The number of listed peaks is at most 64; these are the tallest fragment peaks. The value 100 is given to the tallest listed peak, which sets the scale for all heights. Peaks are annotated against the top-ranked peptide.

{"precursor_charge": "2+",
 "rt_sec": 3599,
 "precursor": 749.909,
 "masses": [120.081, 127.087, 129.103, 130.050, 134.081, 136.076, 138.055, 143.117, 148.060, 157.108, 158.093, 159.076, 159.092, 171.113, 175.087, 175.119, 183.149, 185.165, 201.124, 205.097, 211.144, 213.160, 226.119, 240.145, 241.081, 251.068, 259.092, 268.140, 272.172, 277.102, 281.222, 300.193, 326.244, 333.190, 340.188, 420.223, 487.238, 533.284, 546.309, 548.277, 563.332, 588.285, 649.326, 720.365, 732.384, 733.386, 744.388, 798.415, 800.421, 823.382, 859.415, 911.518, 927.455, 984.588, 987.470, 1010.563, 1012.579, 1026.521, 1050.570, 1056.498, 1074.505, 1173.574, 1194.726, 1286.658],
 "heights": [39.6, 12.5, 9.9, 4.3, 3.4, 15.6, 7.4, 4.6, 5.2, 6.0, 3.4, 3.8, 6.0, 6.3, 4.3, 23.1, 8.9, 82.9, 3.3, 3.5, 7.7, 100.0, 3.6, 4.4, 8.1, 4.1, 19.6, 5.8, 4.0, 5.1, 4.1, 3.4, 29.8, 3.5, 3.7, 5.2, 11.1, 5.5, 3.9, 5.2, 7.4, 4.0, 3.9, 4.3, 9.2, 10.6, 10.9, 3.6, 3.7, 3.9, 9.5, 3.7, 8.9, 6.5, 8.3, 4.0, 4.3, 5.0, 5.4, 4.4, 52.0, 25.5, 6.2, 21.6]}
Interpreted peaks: 148.060 = y1 | 277.102 = y2 | 487.238 = y4 | 588.285 = y5 | 744.388 = y6 | 859.415 = y7 | 987.470 = y8 | 1074.505 = y9 | 1173.574 = y10 | 1286.658 = y11 | 213.160 = b2 | 326.244 = b3 | 1012.579 = b9 | 130.050 = y1-H2O | 259.092 = y2-H2O | 1056.498 = y9-H2O | 546.309 = b10-H2O++ | 185.165 = a2 | 984.588 = a9 | 183.149 = internal PL-CO | 211.144 = internal PL | 300.193 = internal LVS | 340.188 = internal PLE
Match: LVLVSQDRTPLEE
Posterior probability: 99%
Other possibilities: nothing close
PTMs: none
Monoisotopic mass: 1497.8039 Da
Intensity explained: 60%
Bond coverage: 10 of 12
Organism: Salpingoeca rosetta
Observed mass: 1497.803 Da

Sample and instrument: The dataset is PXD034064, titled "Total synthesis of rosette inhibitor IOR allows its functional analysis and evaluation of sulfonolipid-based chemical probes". The study examines the function and protein binding partners of the bacterial sulfonolipid IOR-1A, an inhibitor of rosette formation in the choanoflagellate Salpingoeca rosetta. Synthetic photoaffinity IOR probes were applied to live cells or lysates of S. rosetta and of the bacteria Algoriphagus machipongonensis and Echinicola pacifica. After UV crosslinking, probe-bound proteins were enriched and identified by chemical proteomics. The proteins were cleaved with trypsin.